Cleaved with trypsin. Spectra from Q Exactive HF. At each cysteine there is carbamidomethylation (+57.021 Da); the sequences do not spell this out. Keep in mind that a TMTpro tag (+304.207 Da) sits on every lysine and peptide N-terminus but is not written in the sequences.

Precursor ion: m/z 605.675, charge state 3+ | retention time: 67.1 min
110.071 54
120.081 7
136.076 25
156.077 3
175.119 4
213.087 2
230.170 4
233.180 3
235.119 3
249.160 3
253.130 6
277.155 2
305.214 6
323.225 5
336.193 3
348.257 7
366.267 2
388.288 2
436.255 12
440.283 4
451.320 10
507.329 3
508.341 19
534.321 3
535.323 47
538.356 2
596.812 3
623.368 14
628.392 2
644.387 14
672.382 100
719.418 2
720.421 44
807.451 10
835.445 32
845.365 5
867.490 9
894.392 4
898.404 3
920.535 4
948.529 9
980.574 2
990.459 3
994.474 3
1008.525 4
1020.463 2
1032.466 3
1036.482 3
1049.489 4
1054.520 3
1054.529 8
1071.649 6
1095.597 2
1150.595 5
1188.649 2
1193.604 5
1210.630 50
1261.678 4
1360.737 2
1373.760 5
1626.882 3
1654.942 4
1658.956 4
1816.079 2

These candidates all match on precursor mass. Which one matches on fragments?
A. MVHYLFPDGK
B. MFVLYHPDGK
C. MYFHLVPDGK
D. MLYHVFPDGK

A

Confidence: 0.99
Ions assigned: Imm-H = 110.071 | Imm-F = 120.081 | Imm-Y = 136.076 | int. PD = 213.087 | int. YL-28 = 249.160 | int. YL = 277.155 | cleaved tag = 305.214 | b1 = 436.255 | y1 = 451.320 | a2 = 507.329 | y2 = 508.341 | b2 = 535.323 | y3 = 623.368 | a3 = 644.387 | b3 = 672.382 | y4 = 720.421 | a4 = 807.451 | b4 = 835.445 | y5 = 867.490 | a5 = 920.535 | b5 = 948.529 | y6 = 980.574 | b6 = 1095.597